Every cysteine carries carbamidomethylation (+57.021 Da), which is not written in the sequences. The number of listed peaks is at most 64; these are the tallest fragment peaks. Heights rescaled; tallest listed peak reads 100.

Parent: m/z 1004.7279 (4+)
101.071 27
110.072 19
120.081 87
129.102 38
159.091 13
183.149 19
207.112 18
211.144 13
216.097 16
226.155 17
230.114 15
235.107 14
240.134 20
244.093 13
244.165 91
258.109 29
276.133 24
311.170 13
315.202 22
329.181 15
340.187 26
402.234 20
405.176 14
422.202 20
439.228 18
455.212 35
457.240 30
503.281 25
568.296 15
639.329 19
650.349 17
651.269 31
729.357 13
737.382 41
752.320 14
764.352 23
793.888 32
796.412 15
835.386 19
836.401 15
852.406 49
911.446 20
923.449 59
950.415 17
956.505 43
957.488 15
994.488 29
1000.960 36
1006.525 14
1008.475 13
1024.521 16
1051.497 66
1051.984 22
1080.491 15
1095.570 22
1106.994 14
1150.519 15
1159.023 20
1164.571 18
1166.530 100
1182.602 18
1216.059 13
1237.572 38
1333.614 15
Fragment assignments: 244.165 = y2, 315.202 = y3, 402.234 = y4, 503.281 = y5, 650.349 = y6, 737.382 = y7, 852.406 = y8, 923.449 = y9, 994.488 = y10, 1051.497 = y11, 1166.530 = y12, 1237.572 = y13, 1000.960 = y20++, 1159.023 = y23++, 329.181 = b3, 457.240 = b4, 796.412 = b7, 911.446 = b8, 1024.521 = b9, 1095.570 = b10, 1182.602 = b11, 729.357 = b13++, 793.888 = b14++, 1333.614 = b24++, 129.102 = y1-H2O, 226.155 = y2-H2O, 835.386 = y8-NH3, 1106.994 = y22-NH3++, 1150.519 = y23-NH3++, 240.134 = b2-H2O, 311.170 = b3-H2O, 439.228 = b4-H2O, 1006.525 = b9-H2O, 183.149 = int. PL-CO, 207.112 = int. SF-CO, 211.144 = int. PL, 216.097 = int. SQ, 230.114 = int. QT, 235.107 = int. SF, 244.093 = int. AN[+0.9840]G, 258.109 = int. QE, 276.133 = int. FQ, 340.187 = int. PLE, 405.176 = int. FQE, 455.212 = int. PLED, 568.296 = int. PLEDL, 639.329 = int. PLEDLA, 651.269 = int. PGHTEE, 101.071 = Imm-Q, 110.072 = Imm-H, 120.081 = Imm-F
Match: EKAQPLEDLASFQELSQTPGHTEELAN[+0.9840]GAADSFTSAPK
Confidence: 0.98
Modifications: deamidation on N27
Calculated mass: 4014.8971 Da
Precursor error: -3.6 ppm
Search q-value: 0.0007
Protein: Proliferation marker protein Ki-67 (MKI67, P46013)
Taxon: Homo sapiens
Neutral mass: 4014.882 Da
Residues whose order the peaks leave open: E1-A3, P5-E7, F12-Q13, S16-T18, P19-E24, P37-K38

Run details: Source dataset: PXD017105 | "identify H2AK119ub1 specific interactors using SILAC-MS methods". The sample comes from Homo sapiens. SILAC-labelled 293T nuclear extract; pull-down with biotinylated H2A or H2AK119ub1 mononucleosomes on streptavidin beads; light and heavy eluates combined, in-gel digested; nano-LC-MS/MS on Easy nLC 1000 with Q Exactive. Conditions of this sample: strain: HEK293T; material: nuclear extract pull-down; extract: mononucleosome pull-down, in-gel digest; bait: H2AK119ub1 mononucleosome and unmodified H2A mononucleosome mixed. Digestion enzyme: trypsin. The spectra come from Q Exactive, and fragmentation was by HCD.